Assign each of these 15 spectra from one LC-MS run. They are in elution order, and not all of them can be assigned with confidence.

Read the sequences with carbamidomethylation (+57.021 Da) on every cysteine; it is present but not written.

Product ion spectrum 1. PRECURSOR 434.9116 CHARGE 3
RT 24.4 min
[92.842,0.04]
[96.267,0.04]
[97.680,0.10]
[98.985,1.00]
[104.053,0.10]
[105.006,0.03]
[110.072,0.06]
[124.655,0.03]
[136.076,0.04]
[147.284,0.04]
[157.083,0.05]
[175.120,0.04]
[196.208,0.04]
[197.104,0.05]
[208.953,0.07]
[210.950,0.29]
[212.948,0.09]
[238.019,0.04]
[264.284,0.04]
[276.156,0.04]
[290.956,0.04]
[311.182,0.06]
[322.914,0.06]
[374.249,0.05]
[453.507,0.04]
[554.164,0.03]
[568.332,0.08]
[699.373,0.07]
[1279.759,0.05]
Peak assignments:
ion	m/z
immonium M	104.053
immonium H	110.072
y1	175.120
b2-NH3	197.104
y5-NH3++	276.156
b3	311.182
y3	374.249
y5	568.332
y6	699.373
Peptide candidates:
* GRPPPVMGHAKR (prob. 90%)
Mods: none

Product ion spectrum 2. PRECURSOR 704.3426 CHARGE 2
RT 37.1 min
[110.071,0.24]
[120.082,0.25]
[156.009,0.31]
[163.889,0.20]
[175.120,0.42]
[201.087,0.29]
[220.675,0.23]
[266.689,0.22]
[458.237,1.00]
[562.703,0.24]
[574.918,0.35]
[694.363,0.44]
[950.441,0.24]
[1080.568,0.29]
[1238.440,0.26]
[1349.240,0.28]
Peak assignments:
ion	m/z
immonium H	110.071
immonium F	120.082
y1	175.120
b2	201.087
y4	458.237
y6	694.363
b8	950.441
Peptide candidates:
* EAFTQHHVPADR (prob. 90%)
Mods: none

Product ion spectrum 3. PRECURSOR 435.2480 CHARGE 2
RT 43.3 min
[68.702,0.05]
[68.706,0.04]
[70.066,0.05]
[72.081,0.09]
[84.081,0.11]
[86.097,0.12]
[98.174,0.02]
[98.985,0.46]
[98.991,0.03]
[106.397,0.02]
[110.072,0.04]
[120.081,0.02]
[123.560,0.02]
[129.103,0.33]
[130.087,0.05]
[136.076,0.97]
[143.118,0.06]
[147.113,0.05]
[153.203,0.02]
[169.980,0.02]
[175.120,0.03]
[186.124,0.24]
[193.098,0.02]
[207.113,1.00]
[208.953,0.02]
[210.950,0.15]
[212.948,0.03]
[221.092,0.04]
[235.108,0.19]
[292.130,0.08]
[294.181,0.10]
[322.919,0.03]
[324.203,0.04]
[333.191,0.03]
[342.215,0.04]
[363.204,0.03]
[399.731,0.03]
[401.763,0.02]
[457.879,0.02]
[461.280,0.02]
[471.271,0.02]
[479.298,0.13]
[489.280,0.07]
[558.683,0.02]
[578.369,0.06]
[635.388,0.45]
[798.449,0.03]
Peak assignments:
ion	m/z
immonium V	72.081
immonium K-NH3	84.081
immonium F	120.081
y1-H2O	129.103
y1-NH3	130.087
immonium Y	136.076
y1	147.113
internal-GK	186.124
internal-YG-CO	193.098
a2	207.113
internal-YG	221.092
b2	235.108
b3	292.130
y2	294.181
internal-GKF	333.191
internal-GVGK	342.215
y7++	399.731
y4	479.298
y5	578.369
y6	635.388
y7	798.449
Peptide candidates:
* AYGVGKFK (prob. 99%)
Mods: none

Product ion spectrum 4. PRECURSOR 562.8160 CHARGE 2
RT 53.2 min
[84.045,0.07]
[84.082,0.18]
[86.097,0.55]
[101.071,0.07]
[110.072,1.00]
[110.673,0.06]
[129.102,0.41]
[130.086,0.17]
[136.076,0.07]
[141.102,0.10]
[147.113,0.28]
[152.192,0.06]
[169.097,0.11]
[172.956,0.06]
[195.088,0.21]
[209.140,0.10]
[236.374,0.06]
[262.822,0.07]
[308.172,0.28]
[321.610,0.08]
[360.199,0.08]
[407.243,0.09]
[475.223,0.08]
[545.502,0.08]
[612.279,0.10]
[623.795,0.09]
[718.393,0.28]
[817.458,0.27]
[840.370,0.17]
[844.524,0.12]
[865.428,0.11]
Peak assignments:
ion	m/z
immonium Q-NH3	84.045
immonium K-NH3	84.082
immonium L/I	86.097
immonium Q	101.071
immonium H	110.072
y1-H2O	129.102
y1-NH3	130.086
y1	147.113
internal-GH	195.088
b3	308.172
b4	407.243
y6	718.393
y7	817.458
b8	865.428
Peptide candidates:
* LGHVMQQALK (prob. 90%)
Mods: none

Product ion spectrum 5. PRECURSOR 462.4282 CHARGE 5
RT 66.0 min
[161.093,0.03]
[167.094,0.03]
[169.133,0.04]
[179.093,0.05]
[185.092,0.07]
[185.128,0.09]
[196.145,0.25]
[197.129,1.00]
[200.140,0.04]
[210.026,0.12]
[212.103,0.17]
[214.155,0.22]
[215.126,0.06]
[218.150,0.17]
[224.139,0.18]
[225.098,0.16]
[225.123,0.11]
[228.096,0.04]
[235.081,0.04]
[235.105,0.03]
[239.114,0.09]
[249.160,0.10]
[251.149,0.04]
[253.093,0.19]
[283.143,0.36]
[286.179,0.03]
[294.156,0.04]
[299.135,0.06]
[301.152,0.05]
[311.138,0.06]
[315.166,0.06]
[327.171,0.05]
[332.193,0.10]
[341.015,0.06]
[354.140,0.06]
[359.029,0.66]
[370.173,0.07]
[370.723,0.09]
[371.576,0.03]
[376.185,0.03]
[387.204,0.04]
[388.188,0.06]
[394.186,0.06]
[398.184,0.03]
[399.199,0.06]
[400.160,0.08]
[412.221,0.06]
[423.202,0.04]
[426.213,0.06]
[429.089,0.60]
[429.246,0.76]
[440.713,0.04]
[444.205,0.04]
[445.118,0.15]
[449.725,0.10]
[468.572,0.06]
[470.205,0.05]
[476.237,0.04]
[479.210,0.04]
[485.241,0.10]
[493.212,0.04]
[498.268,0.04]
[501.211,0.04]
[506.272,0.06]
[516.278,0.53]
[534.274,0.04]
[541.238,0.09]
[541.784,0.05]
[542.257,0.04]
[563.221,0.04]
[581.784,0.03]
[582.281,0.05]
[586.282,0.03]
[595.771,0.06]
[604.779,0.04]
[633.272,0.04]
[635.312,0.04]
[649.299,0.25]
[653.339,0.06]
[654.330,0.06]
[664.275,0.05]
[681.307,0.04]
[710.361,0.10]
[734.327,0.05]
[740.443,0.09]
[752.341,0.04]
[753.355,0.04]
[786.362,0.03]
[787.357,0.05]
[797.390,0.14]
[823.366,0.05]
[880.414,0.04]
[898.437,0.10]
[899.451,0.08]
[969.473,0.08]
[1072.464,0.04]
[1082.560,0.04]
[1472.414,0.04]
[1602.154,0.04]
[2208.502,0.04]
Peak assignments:
ion	m/z
y2-H2O	200.140
a2	214.155
y4++	215.126
y2	218.150
b2-H2O	224.139
b2-NH3	225.123
internal-LAT	286.179
internal-SPN	299.135
y3-NH3	315.166
y6++	327.171
y3	332.193
internal-DHT	354.140
internal-SPNA	370.173
b3-H2O	387.204
b3-NH3	388.188
y8++	399.199
internal-FDH	400.160
y4-NH3	412.221
internal-HTPS	423.202
y4	429.246
y9-H2O++	440.713
b7-H2O++	444.205
y9++	449.725
y14+++	468.572
y10-H2O++	476.237
y10++	485.241
y5-H2O	498.268
internal-FDHT	501.211
internal-PSHLA	506.272
y5	516.278
b4-H2O	534.274
y11++	541.784
internal-YFDH	563.221
y17+++	586.282
b10-H2O++	604.779
y18+++	635.312
b5-H2O	649.299
y6	653.339
y7	710.361
b6-H2O	786.362
y8	797.390
y9	898.437
y10	969.473
b9-NH3	1072.464
y11	1082.560
Peptide candidates:
* QLYFDHTPSHLATSGHSPNAK (prob. 99%)
Mods: none

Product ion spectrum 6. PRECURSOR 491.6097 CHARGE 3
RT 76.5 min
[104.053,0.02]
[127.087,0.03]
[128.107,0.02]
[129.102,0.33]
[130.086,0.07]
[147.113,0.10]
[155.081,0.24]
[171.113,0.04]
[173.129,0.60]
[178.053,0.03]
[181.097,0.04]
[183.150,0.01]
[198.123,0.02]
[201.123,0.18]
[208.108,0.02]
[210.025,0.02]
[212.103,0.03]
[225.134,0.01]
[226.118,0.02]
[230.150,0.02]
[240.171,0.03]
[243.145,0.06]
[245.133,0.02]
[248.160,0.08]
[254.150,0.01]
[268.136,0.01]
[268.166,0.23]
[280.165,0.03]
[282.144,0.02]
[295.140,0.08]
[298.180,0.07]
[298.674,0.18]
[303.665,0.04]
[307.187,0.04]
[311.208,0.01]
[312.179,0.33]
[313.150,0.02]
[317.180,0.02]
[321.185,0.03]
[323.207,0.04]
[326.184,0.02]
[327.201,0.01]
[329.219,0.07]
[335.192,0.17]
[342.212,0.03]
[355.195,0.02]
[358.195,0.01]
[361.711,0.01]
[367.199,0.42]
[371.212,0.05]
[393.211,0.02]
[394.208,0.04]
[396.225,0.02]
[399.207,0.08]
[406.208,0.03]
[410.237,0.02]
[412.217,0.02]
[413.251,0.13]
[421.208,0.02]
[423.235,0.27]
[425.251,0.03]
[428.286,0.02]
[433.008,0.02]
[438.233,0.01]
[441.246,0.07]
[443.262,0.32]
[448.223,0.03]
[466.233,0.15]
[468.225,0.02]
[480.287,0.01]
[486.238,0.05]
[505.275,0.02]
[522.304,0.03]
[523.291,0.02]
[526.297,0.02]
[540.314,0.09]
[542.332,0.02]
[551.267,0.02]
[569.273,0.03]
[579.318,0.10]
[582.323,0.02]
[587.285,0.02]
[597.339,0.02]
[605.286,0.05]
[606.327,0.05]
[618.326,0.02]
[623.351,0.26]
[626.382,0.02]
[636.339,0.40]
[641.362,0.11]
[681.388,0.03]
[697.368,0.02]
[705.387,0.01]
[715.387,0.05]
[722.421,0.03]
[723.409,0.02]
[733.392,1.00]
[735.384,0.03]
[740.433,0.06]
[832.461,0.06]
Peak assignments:
ion	m/z
immonium M	104.053
internal-PG-CO	127.087
y1-H2O	129.102
y1-NH3	130.086
y1	147.113
internal-PG	155.081
internal-GL	171.113
a2	173.129
b2	201.123
internal-NP	212.103
y2-H2O	230.150
internal-KN	243.145
internal-LM	245.133
y2	248.160
internal-VPG	254.150
internal-PGL	268.166
internal-NPT-H2O	295.140
b3-H2O	311.208
b6-H2O++	312.179
internal-NPT	313.150
y3-H2O	317.180
b6++	321.185
b3	329.219
y3	335.192
internal-TVPG	355.195
y7-H2O++	358.195
b7-H2O++	361.711
y7++	367.199
internal-PGLM	399.207
b8-H2O++	410.237
internal-NPTV	412.217
b4-H2O	425.251
internal-KNPT	441.246
b4	443.262
y4-H2O	448.223
y4	466.233
internal-PGLMS	486.238
b5-H2O	522.304
b5-NH3	523.291
b5	540.314
y5	579.318
internal-PGLMST	587.285
y6-H2O	618.326
b6-H2O	623.351
y6	636.339
b6	641.362
y7-H2O	715.387
b7-H2O	722.421
b7-NH3	723.409
y7	733.392
b7	740.433
y8	832.461
Peptide candidates:
* SIKNPTVPGLMSTK (prob. 99%)
Mods: none

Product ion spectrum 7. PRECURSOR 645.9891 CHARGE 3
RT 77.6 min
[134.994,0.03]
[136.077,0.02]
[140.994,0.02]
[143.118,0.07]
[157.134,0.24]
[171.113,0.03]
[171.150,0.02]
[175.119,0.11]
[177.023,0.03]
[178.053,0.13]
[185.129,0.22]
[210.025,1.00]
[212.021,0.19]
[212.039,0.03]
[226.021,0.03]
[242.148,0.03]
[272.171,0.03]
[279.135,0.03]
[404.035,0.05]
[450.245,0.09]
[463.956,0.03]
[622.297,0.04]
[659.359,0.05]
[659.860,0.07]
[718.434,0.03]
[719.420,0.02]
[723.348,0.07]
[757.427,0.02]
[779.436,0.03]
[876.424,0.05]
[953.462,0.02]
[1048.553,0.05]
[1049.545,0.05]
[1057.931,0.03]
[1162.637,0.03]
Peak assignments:
ion	m/z
a2	157.134
y1	175.119
b2	185.129
y3	450.245
y5	622.297
y6	723.348
y17++	876.424
Peptide candidates:
* LAAGEGDRTGTAITGDFQR (prob. 90%)
Mods: none

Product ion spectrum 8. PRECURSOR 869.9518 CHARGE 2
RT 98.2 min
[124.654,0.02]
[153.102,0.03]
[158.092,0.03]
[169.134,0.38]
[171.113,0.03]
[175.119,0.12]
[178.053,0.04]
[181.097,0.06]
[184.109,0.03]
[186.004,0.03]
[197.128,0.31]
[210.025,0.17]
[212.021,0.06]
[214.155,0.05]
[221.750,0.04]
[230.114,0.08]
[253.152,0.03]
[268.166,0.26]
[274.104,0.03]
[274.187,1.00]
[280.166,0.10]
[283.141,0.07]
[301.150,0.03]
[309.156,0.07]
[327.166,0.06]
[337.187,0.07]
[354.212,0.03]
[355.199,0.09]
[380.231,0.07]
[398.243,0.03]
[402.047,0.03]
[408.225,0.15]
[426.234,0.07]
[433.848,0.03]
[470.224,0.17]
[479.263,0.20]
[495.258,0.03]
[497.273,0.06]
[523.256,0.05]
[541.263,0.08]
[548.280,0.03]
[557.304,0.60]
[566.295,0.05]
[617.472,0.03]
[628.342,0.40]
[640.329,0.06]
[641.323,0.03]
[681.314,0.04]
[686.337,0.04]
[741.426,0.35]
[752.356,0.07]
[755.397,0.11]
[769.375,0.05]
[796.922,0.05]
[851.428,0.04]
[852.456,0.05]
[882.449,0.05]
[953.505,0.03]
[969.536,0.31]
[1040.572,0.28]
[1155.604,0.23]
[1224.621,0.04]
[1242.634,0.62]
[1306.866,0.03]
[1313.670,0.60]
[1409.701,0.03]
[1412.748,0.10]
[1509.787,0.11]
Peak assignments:
ion	m/z
y1-NH3	158.092
internal-PV-CO	169.134
internal-VA	171.113
y1	175.119
internal-PV	197.128
b3	230.114
internal-PVA	268.166
internal-ASD	274.104
y2	274.187
b4-H2O	309.156
b4	327.166
internal-GTPV	355.199
a5	398.243
b5-H2O	408.225
b5	426.234
internal-PVASD	470.224
b6-H2O	479.263
b6	497.273
internal-PVASDA	541.263
y5	557.304
b7-H2O	566.295
y6	628.342
b8-H2O	681.314
y7	741.426
b9-H2O	752.356
y15++	755.397
y16-H2O++	796.922
b10-H2O	851.428
y8-H2O	852.456
y9	969.536
y10	1040.572
y11	1155.604
y12-H2O	1224.621
y12	1242.634
y13	1313.670
y14	1412.748
y15	1509.787
Peptide candidates:
* AGTPVASDAVELAPADVR (prob. 99%)
Mods: none

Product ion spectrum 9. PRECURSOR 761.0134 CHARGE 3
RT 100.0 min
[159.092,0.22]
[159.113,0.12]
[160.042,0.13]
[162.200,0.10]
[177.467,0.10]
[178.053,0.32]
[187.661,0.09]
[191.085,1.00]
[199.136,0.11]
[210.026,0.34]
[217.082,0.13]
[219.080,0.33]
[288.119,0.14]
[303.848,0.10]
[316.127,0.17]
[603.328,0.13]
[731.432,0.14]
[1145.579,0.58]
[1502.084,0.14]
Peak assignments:
ion	m/z
immonium W	159.092
a2	191.085
internal-TD	217.082
b2	219.080
internal-TDA	288.119
internal-EW	316.127
y5	603.328
y6	731.432
y10	1145.579
Peptide candidates:
* SMTDAEWESVPMADKHAFTK (prob. 60%)

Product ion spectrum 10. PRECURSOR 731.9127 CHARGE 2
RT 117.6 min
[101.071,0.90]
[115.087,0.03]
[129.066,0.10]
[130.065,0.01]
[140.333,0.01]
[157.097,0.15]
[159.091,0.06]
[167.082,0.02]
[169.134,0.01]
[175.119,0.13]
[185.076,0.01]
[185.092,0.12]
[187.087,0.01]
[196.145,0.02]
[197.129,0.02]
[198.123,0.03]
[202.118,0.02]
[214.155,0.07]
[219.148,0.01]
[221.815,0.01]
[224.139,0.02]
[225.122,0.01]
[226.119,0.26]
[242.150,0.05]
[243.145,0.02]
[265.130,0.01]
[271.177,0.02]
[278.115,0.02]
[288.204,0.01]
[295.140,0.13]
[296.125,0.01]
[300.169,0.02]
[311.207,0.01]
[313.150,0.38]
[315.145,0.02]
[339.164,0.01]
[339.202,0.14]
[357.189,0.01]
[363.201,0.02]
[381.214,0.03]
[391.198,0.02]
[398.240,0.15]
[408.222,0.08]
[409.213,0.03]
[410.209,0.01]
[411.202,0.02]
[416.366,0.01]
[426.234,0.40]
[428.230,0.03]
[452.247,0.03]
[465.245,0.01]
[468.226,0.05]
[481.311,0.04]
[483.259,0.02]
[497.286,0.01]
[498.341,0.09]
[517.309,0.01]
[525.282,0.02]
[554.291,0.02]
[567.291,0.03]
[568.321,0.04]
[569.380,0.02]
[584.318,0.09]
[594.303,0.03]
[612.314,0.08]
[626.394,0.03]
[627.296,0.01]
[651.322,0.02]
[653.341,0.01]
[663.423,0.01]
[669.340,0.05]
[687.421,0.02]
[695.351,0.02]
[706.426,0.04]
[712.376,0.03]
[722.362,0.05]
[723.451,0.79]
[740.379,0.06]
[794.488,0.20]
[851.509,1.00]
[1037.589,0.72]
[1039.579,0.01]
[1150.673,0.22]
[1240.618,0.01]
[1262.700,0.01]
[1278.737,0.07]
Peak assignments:
ion	m/z
immonium Q	101.071
internal-GA	129.066
a2	157.097
immonium W	159.091
b2-H2O	167.082
y1	175.119
b2	185.092
internal-PQ-CO	198.123
internal-QL-CO	214.155
internal-PQ	226.119
internal-QL	242.150
y2-NH3	271.177
y2	288.204
b3-H2O	295.140
b3-NH3	296.125
internal-LW	300.169
b3	313.150
internal-WGA	315.145
internal-PQL	339.202
a4	398.240
b4-H2O	408.222
b4	426.234
internal-QLW	428.230
y4-NH3	481.311
y4	498.341
internal-PQLW	525.282
y5	569.380
a5	584.318
b5-H2O	594.303
b5	612.314
y6	626.394
b6-H2O	651.322
internal-PQLWGA	653.341
b6	669.340
y7-NH3	706.426
a7	712.376
b7-H2O	722.362
y7	723.451
b7	740.379
y8	794.488
y9	851.509
y10	1037.589
y11	1150.673
y12	1278.737
Peptide candidates:
* SPQLWGAPGAPIIR (prob. 99%)
Mods: none

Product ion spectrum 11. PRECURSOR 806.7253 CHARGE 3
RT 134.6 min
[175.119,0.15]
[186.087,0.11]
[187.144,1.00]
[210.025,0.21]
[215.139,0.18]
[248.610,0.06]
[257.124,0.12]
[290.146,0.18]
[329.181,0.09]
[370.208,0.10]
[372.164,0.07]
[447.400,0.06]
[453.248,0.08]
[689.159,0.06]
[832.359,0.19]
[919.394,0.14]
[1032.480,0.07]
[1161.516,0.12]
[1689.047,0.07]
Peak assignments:
ion	m/z
y1	175.119
internal-NA	186.087
a2	187.144
b2	215.139
internal-NAA	257.124
y2	290.146
b3	329.181
internal-INAA	370.208
b5-H2O	453.248
y7	832.359
y8	919.394
y9	1032.480
y10	1161.516
Peptide candidates:
* TINAAILDDAMKELSPAQMDDR (prob. 90%)
Mods: none

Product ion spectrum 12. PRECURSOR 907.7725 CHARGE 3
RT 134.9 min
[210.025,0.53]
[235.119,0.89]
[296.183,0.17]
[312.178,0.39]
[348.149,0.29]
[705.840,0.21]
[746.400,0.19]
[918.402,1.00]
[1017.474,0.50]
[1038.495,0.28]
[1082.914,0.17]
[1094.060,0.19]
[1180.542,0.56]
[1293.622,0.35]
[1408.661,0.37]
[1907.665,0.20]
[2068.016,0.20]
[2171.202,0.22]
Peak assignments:
ion	m/z
b2	235.119
y2	312.178
b3-H2O	348.149
b12-H2O++	705.840
y7	918.402
y8	1017.474
b9	1038.495
y9	1180.542
y10	1293.622
y11	1408.661
Peptide candidates:
* HPMTTLDELFKDIYVGEQYEHR (prob. 90%)
Mods: none

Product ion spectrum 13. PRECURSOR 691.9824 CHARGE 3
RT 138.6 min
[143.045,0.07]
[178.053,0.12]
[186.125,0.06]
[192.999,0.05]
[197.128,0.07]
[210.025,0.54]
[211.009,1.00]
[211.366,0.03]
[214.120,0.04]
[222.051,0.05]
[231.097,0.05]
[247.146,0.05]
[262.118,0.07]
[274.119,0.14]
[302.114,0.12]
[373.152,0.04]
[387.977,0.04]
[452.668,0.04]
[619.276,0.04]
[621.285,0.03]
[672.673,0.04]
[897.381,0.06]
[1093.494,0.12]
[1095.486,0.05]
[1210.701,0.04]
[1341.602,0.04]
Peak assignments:
ion	m/z
a2	274.119
b2	302.114
b3	373.152
y4	619.276
y6	897.381
y8	1093.494
y10	1341.602
Peptide candidates:
* DWAFNVFTPVYDFCHR (prob. 90%)
Mods: only the fixed ones

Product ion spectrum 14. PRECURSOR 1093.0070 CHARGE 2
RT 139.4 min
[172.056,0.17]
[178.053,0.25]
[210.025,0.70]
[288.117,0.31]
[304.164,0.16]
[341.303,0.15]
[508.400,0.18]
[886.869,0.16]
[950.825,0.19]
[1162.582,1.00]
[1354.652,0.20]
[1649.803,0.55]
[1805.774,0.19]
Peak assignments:
ion	m/z
b3	288.117
y2	304.164
y9	1162.582
y13	1649.803
Peptide candidates:
* SEAM[+15.9949]TPWGFPPLFQFEER (prob. 60%)

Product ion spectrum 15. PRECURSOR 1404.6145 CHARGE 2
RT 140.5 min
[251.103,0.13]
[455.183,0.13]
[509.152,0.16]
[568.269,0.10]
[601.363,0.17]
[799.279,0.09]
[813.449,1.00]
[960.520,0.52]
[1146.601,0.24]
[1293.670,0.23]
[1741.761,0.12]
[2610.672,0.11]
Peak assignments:
ion	m/z
a2	251.103
b4	509.152
y5	601.363
y7	813.449
y8	960.520
y9	1146.601
y10	1293.670
Peptide candidates:
* DYDDLGNQFDCTAFWFPDNQIVK (prob. 90%)
Mods: only the fixed ones

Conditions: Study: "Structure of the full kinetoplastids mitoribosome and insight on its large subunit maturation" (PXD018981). Organisms in this study: Leishmania tarentolae and Trypanosoma cruzi cruzi. Digestion: trypsin. Recorded on Q Exactive.